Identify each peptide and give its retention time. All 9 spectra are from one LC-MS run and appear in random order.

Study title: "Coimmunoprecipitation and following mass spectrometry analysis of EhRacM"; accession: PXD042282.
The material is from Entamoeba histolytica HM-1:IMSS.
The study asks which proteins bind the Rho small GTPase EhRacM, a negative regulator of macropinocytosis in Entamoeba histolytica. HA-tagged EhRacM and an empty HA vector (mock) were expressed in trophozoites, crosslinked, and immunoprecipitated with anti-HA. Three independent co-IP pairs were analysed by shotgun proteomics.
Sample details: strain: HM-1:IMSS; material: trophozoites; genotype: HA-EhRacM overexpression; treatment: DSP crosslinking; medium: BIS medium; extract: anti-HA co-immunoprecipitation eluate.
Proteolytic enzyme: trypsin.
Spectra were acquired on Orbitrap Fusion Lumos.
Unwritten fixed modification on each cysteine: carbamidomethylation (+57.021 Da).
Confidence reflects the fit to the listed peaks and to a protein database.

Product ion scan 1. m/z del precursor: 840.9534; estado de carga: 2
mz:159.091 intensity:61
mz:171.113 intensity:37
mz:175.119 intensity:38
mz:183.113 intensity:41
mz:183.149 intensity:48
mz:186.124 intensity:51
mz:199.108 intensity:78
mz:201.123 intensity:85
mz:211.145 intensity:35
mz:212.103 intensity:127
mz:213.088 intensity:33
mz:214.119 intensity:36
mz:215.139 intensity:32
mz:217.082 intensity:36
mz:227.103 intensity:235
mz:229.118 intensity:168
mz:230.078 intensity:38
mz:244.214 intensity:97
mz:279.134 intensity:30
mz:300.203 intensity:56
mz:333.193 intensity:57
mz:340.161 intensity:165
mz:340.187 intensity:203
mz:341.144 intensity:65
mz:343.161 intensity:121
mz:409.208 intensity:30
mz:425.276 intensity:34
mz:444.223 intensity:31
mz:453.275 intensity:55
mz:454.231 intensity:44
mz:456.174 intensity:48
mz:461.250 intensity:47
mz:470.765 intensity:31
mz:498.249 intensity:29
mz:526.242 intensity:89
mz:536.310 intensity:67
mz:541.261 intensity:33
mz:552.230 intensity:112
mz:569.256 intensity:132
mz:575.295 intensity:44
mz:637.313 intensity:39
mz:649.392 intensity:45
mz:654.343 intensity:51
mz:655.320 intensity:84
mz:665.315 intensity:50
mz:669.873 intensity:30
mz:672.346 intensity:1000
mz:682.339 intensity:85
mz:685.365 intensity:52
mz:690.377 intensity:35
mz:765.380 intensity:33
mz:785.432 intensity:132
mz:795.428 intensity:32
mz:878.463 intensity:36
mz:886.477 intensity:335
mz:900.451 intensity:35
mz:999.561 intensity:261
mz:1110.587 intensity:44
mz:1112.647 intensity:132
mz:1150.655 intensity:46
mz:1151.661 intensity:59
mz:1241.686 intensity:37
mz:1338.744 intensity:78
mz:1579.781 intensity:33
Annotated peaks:
ion	m/z
Imm-W	159.091
internal IP-CO	183.149
internal PE-CO	199.108
a2	201.123
internal IP	211.145
internal NP	212.103
internal IT	215.139
internal PE	227.103
b2	229.118
internal DN	230.078
y2	333.193
internal PNQ	340.161
internal PEL	340.187
internal NPE	341.144
b3	343.161
internal ITIP	425.276
y3-NH3	444.223
internal NPEL	454.231
internal DNPE	456.174
y3	461.250
internal PNQW	526.242
a5	541.261
b5-NH3	552.230
b5	569.256
y4	575.295
a6	654.343
y5-NH3	655.320
b6-NH3	665.315
y11²⁺	669.873
y5	672.346
b6	682.339
y6	785.432
b7	795.428
b8-H2O	878.463
y7	886.477
y8	999.561
y9	1112.647
y10	1241.686
y11	1338.744
Assignment: IDNPELITIPNQWK
Posterior probability: 0.99
Recorded at 72.4 min

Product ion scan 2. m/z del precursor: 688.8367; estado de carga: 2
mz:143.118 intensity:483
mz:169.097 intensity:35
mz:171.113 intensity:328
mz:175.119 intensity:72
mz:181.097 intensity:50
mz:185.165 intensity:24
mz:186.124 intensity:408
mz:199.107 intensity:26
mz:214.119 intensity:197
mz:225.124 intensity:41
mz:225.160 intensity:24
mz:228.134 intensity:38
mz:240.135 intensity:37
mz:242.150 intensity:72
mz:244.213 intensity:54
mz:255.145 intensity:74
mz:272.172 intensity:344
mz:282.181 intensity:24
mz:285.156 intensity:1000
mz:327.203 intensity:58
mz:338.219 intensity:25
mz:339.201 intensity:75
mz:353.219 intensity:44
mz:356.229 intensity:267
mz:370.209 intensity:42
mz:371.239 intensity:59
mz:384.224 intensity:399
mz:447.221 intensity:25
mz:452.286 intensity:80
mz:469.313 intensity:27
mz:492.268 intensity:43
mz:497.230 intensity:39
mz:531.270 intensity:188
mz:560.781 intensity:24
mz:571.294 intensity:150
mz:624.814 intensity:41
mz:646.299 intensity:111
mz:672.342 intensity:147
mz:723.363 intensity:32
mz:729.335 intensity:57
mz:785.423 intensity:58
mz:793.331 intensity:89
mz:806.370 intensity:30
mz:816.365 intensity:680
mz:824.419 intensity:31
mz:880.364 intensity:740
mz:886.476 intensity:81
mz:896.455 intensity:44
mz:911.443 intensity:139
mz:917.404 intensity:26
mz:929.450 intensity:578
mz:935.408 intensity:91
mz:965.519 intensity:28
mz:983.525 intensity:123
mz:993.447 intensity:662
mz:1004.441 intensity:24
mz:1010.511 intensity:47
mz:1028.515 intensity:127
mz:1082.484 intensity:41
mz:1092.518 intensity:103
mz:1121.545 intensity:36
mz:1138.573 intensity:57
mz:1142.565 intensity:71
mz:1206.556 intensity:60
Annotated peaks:
ion	m/z
a2	143.118
b2	171.113
y1	175.119
internal NV-CO	186.124
internal NV	214.119
internal IN	228.134
y2-NH3	255.145
y2	272.172
b3	285.156
internal INV	327.203
a4	356.229
y3	371.239
b4	384.224
y8²⁺	497.230
y4	531.270
y5	646.299
y6-CH4SO	729.335
y6	793.331
y7-CH4SO	816.365
y7	880.364
y8-CH4SO	929.450
y8	993.447
y9-CH4SO	1028.515
y9	1092.518
y10-CH4SO	1142.565
y10	1206.556
Assignment: GINVISM[+15.9949]DCVPR
Posterior probability: 0.99
Probably mixed in: KTCTVSEEFPTITPNQGR (3+), giving y5 571.294, y6 672.342, y7 785.423, b7 806.370, y8 886.476, b8 935.408, y9 983.525, b9 1082.484
Recorded at 52.8 min

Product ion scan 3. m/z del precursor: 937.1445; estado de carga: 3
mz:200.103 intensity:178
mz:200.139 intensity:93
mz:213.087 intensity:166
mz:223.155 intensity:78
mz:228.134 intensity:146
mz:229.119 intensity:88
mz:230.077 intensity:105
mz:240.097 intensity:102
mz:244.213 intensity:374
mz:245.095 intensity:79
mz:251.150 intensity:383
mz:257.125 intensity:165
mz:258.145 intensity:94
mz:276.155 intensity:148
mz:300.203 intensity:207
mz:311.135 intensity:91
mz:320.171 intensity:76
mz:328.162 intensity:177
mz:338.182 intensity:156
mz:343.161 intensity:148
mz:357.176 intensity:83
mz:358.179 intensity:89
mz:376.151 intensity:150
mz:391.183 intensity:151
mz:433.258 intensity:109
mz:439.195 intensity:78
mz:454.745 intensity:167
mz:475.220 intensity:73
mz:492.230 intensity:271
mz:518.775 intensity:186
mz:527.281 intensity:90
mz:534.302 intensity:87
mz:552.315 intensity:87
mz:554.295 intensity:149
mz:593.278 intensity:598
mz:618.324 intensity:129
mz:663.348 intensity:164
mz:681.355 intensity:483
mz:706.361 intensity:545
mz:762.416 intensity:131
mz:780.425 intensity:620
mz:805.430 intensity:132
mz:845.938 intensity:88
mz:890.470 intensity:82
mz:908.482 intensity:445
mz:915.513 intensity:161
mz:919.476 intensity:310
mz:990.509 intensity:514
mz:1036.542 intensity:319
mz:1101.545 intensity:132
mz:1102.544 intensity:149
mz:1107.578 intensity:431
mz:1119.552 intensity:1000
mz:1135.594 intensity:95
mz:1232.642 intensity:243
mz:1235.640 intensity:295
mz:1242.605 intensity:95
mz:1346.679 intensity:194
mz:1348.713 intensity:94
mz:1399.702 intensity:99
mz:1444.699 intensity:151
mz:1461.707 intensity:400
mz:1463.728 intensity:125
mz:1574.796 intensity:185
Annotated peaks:
ion	m/z
internal QA	200.103
internal VQ-CO	200.139
a2	223.155
internal VQ	228.134
internal EV	229.119
internal DN	230.077
b2	251.150
internal QQ	257.125
y2-H2O	258.145
y2	276.155
b3-H2O	320.171
internal QQA	328.162
b3	338.182
internal IDN	343.161
internal EVQ	357.176
y3	391.183
b4-H2O	433.258
b8²⁺	454.745
y4	492.230
b9²⁺	518.775
b5-H2O	534.302
b5	552.315
b10²⁺	554.295
y5	593.278
b11²⁺	618.324
b6-H2O	663.348
b6	681.355
y6	706.361
b7-H2O	762.416
b7	780.425
y7	805.430
b15²⁺	845.938
b8-H2O	890.470
b8	908.482
y8	919.476
y9	990.509
b9	1036.542
y10-H2O	1101.545
y10-H2O M+1	1102.544
b10	1107.578
y10	1119.552
y11	1232.642
b11	1235.640
y12	1346.679
b12	1348.713
y13	1461.707
y14	1574.796
Assignment: LHSLTEVQQAQIDNIEANVLTTDEK
Posterior probability: 0.99
Recorded at 71.2 min

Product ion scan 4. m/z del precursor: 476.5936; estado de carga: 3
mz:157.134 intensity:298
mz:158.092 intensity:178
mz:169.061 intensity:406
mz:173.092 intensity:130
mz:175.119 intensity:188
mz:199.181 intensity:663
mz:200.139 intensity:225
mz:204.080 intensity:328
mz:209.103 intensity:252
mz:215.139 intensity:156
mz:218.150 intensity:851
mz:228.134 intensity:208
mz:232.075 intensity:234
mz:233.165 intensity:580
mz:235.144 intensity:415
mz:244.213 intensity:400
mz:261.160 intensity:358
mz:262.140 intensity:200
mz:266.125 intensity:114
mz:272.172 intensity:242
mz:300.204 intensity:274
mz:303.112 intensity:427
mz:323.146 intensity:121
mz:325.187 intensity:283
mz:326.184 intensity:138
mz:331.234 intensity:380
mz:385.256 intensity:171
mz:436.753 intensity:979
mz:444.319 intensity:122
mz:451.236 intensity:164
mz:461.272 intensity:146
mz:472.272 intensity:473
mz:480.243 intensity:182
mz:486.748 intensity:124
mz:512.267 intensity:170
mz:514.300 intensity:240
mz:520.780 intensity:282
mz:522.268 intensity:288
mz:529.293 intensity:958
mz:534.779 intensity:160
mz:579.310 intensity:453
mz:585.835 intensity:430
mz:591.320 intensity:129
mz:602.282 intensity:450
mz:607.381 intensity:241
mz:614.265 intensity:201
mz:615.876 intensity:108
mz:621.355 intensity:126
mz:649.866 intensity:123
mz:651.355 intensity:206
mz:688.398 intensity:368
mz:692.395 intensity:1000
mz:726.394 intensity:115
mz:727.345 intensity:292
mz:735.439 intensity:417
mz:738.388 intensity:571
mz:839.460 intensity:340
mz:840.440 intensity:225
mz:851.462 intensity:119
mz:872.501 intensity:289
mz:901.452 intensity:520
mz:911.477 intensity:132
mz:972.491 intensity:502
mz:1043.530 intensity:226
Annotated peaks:
ion	m/z
b2-H2O	169.061
y2-H2O	200.139
y2	218.150
internal NAH	323.146
y3	331.234
y7²⁺	436.753
y4	444.319
y8²⁺	472.272
y9-NH3²⁺	520.780
y9²⁺	529.293
y10²⁺	585.835
y5	607.381
y11²⁺	621.355
y12²⁺	649.866
y6	735.439
y7	872.501
Assignment: EGALNAHQYILAK
Posterior probability: 0.99
Probably mixed in: ILCAAYSHELPR (3+), giving y1 175.119, y2 272.172, y3 385.256, y4 514.300, y5 651.355, y6 738.388, y7 901.452, y8 972.491, y9 1043.530
Recorded at 47.6 min

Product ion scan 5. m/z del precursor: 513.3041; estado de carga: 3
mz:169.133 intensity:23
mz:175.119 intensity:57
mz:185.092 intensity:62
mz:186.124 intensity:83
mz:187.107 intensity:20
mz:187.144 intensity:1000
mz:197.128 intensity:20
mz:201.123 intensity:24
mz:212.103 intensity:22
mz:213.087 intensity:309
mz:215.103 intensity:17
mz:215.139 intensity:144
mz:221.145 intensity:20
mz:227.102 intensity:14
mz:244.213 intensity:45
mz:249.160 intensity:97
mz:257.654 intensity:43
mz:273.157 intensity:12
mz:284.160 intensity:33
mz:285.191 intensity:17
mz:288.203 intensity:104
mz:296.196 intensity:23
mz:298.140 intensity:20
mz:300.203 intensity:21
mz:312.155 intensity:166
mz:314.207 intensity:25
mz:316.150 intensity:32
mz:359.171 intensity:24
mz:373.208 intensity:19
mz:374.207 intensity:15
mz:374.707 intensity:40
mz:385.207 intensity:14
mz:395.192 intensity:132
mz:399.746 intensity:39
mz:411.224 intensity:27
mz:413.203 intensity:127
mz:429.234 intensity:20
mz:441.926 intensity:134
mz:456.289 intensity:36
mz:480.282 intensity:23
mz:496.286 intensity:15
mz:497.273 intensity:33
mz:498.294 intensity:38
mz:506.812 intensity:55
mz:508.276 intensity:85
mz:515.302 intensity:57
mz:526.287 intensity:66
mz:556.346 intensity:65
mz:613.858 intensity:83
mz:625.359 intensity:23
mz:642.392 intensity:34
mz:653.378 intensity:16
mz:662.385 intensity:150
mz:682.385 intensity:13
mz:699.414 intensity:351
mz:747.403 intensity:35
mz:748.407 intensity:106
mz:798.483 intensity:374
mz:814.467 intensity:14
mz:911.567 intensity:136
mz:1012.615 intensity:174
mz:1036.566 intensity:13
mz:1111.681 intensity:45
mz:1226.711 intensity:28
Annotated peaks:
ion	m/z
y1	175.119
internal PD-CO	185.092
internal GK	186.124
internal DV-CO	187.107
a2	187.144
b2-H2O	197.128
internal VT	201.123
internal PD	213.087
internal DV	215.103
b2	215.139
internal PE	227.102
y4²⁺	257.654
internal VGK	285.191
y2	288.203
internal VTI-H2O	296.196
internal DVT-H2O	298.140
internal PDV	312.155
internal VTI	314.207
internal DVT	316.150
y7²⁺	399.746
internal PDVT	413.203
internal DVTI	429.234
y12³⁺	441.926
y8²⁺	456.289
y4-H2O	496.286
y4-NH3	497.273
y9-NH3²⁺	498.294
y9²⁺	506.812
b5-H2O	508.276
b5	526.287
y10²⁺	556.346
y11²⁺	613.858
internal PDVTIV	625.359
y5	642.392
y12-H2O²⁺	653.378
y12²⁺	662.385
y6	699.414
y7	798.483
y8	911.567
y9	1012.615
y10	1111.681
y11	1226.711
Assignment: TIPDVTIVGKPELR
Posterior probability: 0.99
Recorded at 59.6 min

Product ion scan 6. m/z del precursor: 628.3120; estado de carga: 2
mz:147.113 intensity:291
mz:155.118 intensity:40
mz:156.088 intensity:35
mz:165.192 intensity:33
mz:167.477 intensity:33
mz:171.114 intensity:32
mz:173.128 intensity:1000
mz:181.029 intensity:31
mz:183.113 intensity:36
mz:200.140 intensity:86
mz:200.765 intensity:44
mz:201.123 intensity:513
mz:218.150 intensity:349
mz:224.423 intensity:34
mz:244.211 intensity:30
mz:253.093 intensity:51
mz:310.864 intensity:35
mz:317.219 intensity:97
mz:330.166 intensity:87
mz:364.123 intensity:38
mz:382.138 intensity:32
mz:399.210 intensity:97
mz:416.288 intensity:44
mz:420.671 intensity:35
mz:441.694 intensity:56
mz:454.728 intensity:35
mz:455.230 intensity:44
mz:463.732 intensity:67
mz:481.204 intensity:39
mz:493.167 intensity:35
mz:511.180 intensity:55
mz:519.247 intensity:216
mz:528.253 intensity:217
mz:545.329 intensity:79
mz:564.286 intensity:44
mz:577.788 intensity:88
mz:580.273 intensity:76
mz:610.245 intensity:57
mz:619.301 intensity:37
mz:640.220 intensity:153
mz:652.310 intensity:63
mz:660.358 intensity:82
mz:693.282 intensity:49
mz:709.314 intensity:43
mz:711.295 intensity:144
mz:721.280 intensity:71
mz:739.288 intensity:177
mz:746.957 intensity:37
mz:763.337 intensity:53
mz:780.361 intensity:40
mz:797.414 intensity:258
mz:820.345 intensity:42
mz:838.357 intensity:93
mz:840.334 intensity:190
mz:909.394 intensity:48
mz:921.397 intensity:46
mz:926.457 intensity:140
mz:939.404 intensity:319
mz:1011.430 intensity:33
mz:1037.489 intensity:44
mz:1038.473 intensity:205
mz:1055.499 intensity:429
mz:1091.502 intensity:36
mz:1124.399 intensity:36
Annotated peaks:
ion	m/z
y1	147.113
internal VA	171.114
a2	173.128
b2-H2O	183.113
y2-H2O	200.140
b2	201.123
y2	218.150
internal HD	253.093
y3	317.219
b3	330.166
internal EHD-H2O	364.123
internal EHD	382.138
y7²⁺	399.210
y4	416.288
b7²⁺	420.671
y8-H2O²⁺	454.728
y8²⁺	463.732
internal HDEV	481.204
internal EEHD	511.180
y9-H2O²⁺	519.247
y9²⁺	528.253
y5	545.329
y10²⁺	577.788
prec-H2O²⁺	619.301
y6	660.358
b6-H2O	693.282
b6	711.295
y7	797.414
b7	840.334
b8-H2O	921.397
y8	926.457
b8	939.404
y9-H2O	1037.489
b9	1038.473
y9	1055.499
b10-H2O	1091.502
Assignment: TVEEHDEVVAK
Posterior probability: 0.99
Recorded at 23.9 min

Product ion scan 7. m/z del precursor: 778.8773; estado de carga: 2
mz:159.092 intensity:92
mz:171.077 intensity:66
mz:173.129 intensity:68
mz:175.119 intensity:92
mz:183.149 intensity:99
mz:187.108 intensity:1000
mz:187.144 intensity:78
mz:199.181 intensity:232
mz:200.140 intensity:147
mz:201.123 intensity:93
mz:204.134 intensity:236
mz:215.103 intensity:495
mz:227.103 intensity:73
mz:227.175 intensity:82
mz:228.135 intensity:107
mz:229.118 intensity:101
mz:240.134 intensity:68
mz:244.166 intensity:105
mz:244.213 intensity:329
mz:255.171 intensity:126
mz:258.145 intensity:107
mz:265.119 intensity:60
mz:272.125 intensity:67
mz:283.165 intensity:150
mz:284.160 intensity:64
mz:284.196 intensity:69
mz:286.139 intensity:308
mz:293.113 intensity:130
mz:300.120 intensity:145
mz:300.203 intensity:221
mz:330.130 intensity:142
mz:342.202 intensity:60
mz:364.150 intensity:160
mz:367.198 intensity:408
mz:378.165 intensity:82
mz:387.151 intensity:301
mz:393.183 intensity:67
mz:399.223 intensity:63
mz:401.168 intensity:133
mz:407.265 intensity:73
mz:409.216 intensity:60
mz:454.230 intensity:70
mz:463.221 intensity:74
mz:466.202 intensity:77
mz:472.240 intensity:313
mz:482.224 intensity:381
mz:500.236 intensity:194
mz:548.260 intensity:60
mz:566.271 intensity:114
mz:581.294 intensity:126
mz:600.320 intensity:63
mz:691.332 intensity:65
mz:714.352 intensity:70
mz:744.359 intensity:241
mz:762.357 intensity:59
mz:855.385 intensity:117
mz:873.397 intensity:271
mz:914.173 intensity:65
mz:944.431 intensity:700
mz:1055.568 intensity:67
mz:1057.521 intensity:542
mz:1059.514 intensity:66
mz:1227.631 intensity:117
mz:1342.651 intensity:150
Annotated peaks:
ion	m/z
a2	187.108
internal LI-CO	199.181
y2	204.134
b2	215.103
internal LI	227.175
internal EY-CO	265.119
internal VDG	272.125
internal GLI	284.196
internal DGL	286.139
internal EY	293.113
b3	330.130
internal AEY	364.150
y3	367.198
internal YVD	378.165
b4	387.151
internal DGLI	399.223
internal AEYV	463.221
a5	472.240
y4	482.224
b5	500.236
y5	581.294
y6	744.359
y7-H2O	855.385
y7	873.397
y8	944.431
y9	1057.521
y11	1227.631
y12	1342.651
Assignment: DVDGLIAEYVDYGK
Posterior probability: 0.99
Recorded at 84.4 min

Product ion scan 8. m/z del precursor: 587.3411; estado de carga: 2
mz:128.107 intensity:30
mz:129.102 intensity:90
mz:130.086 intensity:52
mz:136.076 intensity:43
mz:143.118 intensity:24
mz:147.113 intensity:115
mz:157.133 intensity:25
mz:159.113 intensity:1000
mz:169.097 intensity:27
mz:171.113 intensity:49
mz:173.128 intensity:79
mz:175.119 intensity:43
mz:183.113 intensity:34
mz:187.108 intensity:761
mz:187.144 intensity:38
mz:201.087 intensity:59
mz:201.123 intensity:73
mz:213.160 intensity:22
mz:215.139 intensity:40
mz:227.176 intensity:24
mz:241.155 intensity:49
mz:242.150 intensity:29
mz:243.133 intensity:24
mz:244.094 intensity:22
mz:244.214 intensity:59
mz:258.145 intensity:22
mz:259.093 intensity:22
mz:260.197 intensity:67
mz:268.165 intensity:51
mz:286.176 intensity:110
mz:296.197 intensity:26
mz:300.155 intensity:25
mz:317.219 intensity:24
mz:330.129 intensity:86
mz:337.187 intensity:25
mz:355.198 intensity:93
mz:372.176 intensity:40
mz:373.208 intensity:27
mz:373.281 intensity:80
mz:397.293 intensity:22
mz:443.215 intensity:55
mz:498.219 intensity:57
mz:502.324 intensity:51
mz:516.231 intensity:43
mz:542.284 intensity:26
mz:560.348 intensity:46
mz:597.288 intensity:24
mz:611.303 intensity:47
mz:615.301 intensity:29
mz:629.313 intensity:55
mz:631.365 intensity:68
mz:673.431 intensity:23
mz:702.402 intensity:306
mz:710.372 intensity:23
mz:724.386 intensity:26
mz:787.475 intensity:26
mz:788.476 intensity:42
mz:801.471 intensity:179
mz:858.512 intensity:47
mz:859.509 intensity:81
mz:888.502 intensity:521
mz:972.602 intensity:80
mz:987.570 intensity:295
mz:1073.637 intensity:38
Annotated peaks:
ion	m/z
y1-H2O	129.102
y1-NH3	130.086
internal VA-CO	143.118
y1	147.113
a2	159.113
b2-H2O	169.097
internal VA	171.113
b2	187.108
internal AE	201.087
internal EL-CO	215.139
internal LL	227.176
internal EL	243.133
internal SVA	258.145
internal EE	259.093
y2	260.197
b3-H2O	268.165
b3	286.176
internal VAE	300.155
internal AEE	330.129
b4-H2O	355.198
internal EEL	372.176
b4	373.208
y3	373.281
internal AEEL	443.215
y4	502.324
y5	631.365
y6	702.402
y7	801.471
y8	888.502
y9	987.570
Assignment: SVVSVAEELLK
Posterior probability: 0.99
Recorded at 80.2 min

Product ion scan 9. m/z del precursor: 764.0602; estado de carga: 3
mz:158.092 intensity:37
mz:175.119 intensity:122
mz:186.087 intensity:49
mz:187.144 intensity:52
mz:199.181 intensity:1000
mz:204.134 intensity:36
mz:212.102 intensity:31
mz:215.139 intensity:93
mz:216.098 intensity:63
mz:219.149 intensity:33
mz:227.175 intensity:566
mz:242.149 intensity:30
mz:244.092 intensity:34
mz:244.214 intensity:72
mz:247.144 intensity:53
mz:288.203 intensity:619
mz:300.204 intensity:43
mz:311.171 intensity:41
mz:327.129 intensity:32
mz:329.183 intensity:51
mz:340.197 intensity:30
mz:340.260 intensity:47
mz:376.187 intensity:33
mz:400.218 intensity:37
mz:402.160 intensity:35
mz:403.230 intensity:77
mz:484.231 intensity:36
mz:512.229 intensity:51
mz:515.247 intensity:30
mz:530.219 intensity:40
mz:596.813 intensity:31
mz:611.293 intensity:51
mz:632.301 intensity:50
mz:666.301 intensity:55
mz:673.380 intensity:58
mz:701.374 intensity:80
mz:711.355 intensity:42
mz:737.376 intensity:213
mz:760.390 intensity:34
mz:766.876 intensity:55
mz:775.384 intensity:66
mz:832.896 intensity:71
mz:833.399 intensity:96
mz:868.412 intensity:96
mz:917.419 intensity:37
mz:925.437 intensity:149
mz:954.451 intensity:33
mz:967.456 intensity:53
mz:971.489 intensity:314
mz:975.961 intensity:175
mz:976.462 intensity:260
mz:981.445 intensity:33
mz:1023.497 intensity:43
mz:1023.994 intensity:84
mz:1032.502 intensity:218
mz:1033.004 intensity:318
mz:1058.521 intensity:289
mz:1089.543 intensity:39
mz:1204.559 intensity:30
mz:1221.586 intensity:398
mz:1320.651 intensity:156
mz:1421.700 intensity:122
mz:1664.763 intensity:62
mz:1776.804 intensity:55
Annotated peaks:
ion	m/z
y1-NH3	158.092
y1	175.119
internal NA	186.087
internal LT-CO	187.144
a2	199.181
internal PN	212.102
internal LT	215.139
internal TN	216.098
b2	227.175
internal DQ	244.092
y2	288.203
internal LTN-H2O	311.171
internal LTN	329.183
internal PNK	340.197
b3	340.260
internal LTNA	400.218
internal TNAD	402.160
y3	403.230
y10²⁺	611.293
y5	632.301
y12²⁺	711.355
y6	760.390
y13-NH3²⁺	766.876
y13²⁺	775.384
y14²⁺	832.896
y14²⁺ M+1	833.399
y15²⁺	868.412
y16²⁺	925.437
y17-NH3²⁺	967.456
y8	971.489
y17²⁺	975.961
y17²⁺ M+1	976.462
y18-H2O²⁺	1023.497
y18-NH3²⁺	1023.994
y18²⁺	1032.502
y18²⁺ M+1	1033.004
y9	1058.521
y10-NH3	1204.559
y10	1221.586
y11	1320.651
y12	1421.700
Assignment: IILTNADQTVYSPNKNDDIR
Posterior probability: 0.99
Recorded at 53.5 min